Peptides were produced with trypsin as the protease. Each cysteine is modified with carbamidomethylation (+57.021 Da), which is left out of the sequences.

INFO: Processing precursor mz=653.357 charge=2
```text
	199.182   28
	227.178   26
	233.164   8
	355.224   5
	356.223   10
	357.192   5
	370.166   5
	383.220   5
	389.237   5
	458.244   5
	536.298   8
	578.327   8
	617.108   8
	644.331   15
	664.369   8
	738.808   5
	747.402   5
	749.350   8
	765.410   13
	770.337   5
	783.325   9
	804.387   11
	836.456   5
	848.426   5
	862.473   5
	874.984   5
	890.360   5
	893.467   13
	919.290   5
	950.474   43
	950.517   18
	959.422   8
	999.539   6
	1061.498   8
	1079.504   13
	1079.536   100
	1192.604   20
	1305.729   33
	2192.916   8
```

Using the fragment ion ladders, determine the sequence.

A precursor at m/z 653.357 with charge 2+ means a neutral mass of 1304.699 Da.

The y series goes from the C-terminus, and its starting value is water plus a proton (19.018):
y ion 389.237: +370.219 = an unassigned stretch
y ion 536.298: +147.061 = F
y ion 664.369: +128.071 = Q
y ion 765.410: +101.041 = T
y ion 836.456: +71.046 = A
y ion 893.467: +57.011 = G
y ion 1079.536: +186.069 = perhaps W, or A + D, or E + G (order unknown)
y ion 1192.604: +113.068 = L/I
How far from the last y ion to MH+? 113.10 = L/I

b series, reading in from the N-terminus, initial value a proton (1.007):
b2 227.178: +226.171 = a gap consistent with L/I + L/I
b3 356.223: +129.045 = E

Given the precursor mass, the b ion at 356.223 and the y ion at 893.467 break bonds that are 57.02 apart: G

That gives LLEGGATQF{370.219}; these steps do not settle the rest. Leu and Ile weigh the same, so both are written L.

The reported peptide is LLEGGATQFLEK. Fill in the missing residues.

- LEK: calculated 370.222, observed 370.219
Peptide mass: 1304.698 Da (calculated).

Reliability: 99%
Peak labels:
| m/z | ion |
|---|---|
| 1079.536 | y(10) |
| 199.182 | a(2) |
| 227.178 | b(2) |
| 1192.604 | y(11) |
| 893.467 | y(8) |
| 765.410 | y(6) |
| 356.223 | b(3) |
| 536.298 | y(4) |
| 664.369 | y(5) |
| 389.237 | y(3) |
| 747.402 | y(6)-H2O |
| 836.456 | y(7) |